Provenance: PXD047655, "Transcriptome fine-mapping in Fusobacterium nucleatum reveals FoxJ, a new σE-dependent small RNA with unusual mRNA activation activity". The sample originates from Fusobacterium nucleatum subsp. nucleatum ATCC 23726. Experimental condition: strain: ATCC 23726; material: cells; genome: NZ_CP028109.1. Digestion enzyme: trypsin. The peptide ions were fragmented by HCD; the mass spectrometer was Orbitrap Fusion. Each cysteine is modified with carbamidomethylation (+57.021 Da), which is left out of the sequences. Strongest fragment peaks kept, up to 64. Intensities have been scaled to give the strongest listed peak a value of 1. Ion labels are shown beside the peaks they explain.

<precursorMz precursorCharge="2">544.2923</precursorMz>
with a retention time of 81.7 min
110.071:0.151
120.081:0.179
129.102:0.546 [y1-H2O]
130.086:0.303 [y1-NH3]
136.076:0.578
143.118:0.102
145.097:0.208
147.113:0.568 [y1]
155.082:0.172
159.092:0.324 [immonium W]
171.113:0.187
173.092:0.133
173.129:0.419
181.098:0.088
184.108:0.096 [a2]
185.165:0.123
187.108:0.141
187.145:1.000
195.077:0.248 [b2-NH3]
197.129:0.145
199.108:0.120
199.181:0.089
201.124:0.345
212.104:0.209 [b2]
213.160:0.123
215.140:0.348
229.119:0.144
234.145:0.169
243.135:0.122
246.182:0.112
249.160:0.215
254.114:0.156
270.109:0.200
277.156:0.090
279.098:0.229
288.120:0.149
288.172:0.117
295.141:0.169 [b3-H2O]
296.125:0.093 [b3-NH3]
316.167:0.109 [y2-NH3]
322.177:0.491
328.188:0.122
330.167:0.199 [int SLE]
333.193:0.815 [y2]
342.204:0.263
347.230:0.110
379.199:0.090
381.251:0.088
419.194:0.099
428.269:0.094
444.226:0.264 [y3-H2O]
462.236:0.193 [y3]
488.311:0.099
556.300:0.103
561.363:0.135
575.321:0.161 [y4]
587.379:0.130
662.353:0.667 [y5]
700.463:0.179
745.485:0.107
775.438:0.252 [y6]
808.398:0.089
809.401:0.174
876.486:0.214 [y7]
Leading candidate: NPTISLEWK (secure, 99%)
Mods: none
Calculated mass: 1086.5710 Da
Share of listed intensity explained: 38%
Backbone bonds with an ion: 7 of 8
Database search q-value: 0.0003
Observed mass: 1086.570 Da
Stretches of unproven order: N1-P2